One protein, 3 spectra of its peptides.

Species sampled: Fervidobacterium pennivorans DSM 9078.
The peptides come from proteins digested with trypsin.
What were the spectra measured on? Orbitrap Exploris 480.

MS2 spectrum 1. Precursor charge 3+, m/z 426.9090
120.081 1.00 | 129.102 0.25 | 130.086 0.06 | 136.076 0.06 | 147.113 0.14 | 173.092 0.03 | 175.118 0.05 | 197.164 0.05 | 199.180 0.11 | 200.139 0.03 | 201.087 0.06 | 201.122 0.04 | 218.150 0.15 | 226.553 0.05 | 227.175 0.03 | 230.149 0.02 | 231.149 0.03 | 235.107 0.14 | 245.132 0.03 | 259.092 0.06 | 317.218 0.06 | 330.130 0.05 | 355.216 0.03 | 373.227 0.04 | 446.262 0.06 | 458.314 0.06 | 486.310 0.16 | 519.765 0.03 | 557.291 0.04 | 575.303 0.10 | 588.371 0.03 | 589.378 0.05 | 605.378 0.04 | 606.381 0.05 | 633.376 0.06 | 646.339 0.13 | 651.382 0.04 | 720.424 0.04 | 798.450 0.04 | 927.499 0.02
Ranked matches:
#1 KLMLFAEEVAK (99%)
What each peak is:
y1	147.113
y2	218.150
y3	317.218
y4	446.262
y5	575.303
y6	646.339
b3	373.227
b4	486.310
b5	633.376
y1-H2O	129.102
y1-NH3	130.086
y2-H2O	200.139
y2-NH3	201.122
y5-H2O	557.291
b3-H2O	355.216
a4	458.314
internal AE-CO	173.092
internal AE	201.087
internal LM	245.132
internal EE	259.092
internal AEE	330.130
Imm-F	120.081

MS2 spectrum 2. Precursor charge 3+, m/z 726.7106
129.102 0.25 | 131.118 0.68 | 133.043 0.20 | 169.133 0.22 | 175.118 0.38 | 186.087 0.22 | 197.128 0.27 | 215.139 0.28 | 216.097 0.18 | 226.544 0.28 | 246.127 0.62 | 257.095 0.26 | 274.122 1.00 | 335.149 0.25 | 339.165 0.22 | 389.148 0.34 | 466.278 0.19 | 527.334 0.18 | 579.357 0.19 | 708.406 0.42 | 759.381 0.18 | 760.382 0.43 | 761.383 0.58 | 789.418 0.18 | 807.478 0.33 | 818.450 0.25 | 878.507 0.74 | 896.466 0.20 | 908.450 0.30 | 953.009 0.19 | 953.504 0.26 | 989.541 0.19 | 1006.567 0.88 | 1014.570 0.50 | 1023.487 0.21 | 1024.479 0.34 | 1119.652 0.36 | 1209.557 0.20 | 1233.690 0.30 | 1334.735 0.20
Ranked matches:
#1 IC[Carbamidomethyl]LDVENTNIQAVELYKR (99%)
What each peak is:
y1	175.118
y3	466.278
y4	579.357
y5	708.406
y6	807.478
y7	878.507
y8	1006.567
y9	1119.652
y10	1233.690
y11	1334.735
y13 2+	789.418
y15 2+	896.466
y16 2+	953.009
b2	274.122
y8-NH3	989.541
a2	246.127
internal NT	216.097
internal C[Carbamidomethyl]LD	389.148
Imm-C(cam)	133.043
y16 2+ 13C	953.504

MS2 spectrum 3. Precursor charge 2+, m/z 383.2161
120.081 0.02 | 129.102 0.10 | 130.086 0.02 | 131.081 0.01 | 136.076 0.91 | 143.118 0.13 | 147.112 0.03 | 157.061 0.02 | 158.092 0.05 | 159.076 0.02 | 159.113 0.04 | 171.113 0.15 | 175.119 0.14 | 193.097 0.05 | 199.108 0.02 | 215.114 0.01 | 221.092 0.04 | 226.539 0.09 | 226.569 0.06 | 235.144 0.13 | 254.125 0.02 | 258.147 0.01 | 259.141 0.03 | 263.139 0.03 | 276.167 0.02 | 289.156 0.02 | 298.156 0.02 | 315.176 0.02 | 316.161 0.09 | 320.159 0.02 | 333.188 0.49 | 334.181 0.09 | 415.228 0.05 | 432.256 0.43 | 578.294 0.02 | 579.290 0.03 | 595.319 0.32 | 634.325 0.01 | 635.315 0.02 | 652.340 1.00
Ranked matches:
#1 LGYVGTR (99%)
What each peak is:
y1	175.119
y2	276.167
y3	333.188
y4	432.256
y5	595.319
y6	652.340
b2	171.113
y1-NH3	158.092
y2-NH3	259.141
y3-H2O	315.176
y5-NH3	578.294
y5-H2O 2+	289.156
y6-H2O	634.325
y6-NH3	635.315
a2	143.118
internal GT-CO	131.081
internal GT	159.076
internal GY-CO	193.097
internal GY	221.092
internal YV-CO	235.144
internal VGT	258.147
internal YV	263.139
internal GYV	320.159
Imm-Y	136.076

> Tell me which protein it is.
Acetyltransferase (Ferpe_1603, H9UDR9).

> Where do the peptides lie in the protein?
KLMLFAEEVAK (136-146), ICLDVENTNIQAVELYKR (153-170), LGYVGTR (171-177).

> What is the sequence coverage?
They cover 36 of 199 residues (18%).